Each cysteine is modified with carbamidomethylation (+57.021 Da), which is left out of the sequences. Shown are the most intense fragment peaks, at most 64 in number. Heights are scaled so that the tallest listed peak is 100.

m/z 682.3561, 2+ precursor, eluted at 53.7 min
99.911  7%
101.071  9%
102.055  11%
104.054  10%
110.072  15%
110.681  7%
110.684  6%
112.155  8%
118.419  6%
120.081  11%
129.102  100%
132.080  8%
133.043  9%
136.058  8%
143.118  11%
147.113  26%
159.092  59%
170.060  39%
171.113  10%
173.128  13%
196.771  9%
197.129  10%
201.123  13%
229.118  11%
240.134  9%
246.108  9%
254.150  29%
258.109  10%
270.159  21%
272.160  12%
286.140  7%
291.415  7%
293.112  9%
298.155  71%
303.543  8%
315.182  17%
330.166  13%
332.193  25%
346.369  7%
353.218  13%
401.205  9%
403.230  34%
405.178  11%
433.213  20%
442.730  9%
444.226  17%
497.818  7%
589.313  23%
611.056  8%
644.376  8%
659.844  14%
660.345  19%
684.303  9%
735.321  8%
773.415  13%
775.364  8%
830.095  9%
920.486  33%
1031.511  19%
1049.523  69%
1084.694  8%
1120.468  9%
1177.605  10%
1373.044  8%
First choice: WKEFEQLAGQK, probability 0.99
Mods: none | Calculated monoisotopic mass: 1362.6932 Da | Explained intensity: 54% | Backbone bonds with an ion: 8 of 10 | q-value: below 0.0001 | Organism: Dicentrarchus labrax | Measured neutral mass: 1362.698 Da
Fragment matches:
101.07	immonium Q
102.06	immonium E
120.08	immonium F
129.10	y1-H2O+
147.11	y1+
159.09	immonium W
258.11	int. EQ
298.16	b2-NH3+
315.18	b2+
332.19	y3+
403.23	y4+
405.18	int. FEQ
444.23	b3+
589.31	y10++
644.38	y6+
773.42	y7+
920.49	y8+
1031.51	y9-H2O+
1049.52	y9+
1177.61	y10+

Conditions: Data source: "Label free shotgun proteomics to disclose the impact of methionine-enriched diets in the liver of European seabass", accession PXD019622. The origin of the sample is Dicentrarchus labrax. Recorded for this sample: material: liver; time: 85 days of feeding. Digest: trypsin. Instrument used: Q Exactive.